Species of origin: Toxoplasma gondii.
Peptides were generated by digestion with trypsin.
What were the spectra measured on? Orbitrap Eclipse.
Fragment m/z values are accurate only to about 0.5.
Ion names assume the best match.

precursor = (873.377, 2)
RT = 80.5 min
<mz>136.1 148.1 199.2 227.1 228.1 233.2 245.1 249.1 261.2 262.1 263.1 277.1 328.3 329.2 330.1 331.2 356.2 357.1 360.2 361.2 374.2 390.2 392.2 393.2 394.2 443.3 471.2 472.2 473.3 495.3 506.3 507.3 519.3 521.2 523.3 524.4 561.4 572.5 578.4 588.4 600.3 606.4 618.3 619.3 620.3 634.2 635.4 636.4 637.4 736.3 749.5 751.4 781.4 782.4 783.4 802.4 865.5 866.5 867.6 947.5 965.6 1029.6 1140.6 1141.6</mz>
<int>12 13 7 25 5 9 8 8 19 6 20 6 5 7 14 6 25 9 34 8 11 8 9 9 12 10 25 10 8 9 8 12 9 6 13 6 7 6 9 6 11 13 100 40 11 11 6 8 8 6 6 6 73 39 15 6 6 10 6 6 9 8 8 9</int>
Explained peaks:
148.1	y1 +E
263.1	y2 +D
521.2	y4 +EE
618.3	y5 +P
781.4	y6 +Y
1140.6	y9 +PYV
277.1	b2 +LY
507.3	b4 +N[Deamidated]D
606.4	b5 +V
866.5	b7 +PY
965.6	b8 +V
245.1	y2-H2O
600.3	y5-H2O
588.4	b5-H2O
947.5	b8-H2O
249.1	a2
578.4	a5
374.2	y3-H2O or b3-H2O
392.2	y3 or b3
136.1	Y immonium
619.3	y5 iso1
782.4	y6 iso1
867.6	b7 iso1
Call: LYN[Deamidated]DVPYVYPEEDE 0.95
PTMs: deamidation on N3 | Molecular formula: C80H108N14O30 | Theoretical neutral mass: 1744.7356 Da | Intensity explained: 51% | Bonds covered: 9 of 13 | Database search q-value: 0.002 | From protein: Ubiquinol-cytochrome C family reductase UQCRX/QCR9-like protein (TGME49_201880, A0A125YZ21) | Residues: 115-128 | Species: Toxoplasma gondii | Measured neutral mass: 1744.739 Da | Residues the ladder does not order: L1-Y2, N3-D4, P6-Y7